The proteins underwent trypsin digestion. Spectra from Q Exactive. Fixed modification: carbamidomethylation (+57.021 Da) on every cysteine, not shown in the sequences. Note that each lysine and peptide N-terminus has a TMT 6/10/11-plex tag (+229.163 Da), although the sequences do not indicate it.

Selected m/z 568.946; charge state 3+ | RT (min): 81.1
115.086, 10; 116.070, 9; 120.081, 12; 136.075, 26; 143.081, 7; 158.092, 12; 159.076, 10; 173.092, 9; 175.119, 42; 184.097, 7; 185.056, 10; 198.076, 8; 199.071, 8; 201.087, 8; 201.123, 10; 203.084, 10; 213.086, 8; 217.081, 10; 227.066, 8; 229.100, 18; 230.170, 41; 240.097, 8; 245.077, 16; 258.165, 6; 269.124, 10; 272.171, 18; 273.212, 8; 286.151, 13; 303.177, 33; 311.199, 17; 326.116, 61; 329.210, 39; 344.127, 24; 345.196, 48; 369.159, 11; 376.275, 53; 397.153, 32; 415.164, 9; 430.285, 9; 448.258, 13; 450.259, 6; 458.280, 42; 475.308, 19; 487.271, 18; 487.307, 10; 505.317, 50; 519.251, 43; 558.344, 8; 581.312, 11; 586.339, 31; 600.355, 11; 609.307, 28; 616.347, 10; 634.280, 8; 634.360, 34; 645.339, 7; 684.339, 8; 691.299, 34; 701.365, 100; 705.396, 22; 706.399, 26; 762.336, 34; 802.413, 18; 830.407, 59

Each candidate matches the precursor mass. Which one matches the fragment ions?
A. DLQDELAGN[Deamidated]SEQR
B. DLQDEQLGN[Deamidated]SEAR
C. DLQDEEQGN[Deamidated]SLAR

Answer: A

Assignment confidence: 99%
Fragment annotation:
158.092	y1-NH3
175.119	y1
230.170	tag ion
286.151	y2-NH3
303.177	y2
345.196	b1
430.285	a2
458.280	b2
519.251	y4
558.344	a3
586.339	b3
634.280	y5
684.339	b4-NH3
691.299	y6
701.365	b4
762.336	y7
802.413	a5
830.407	b5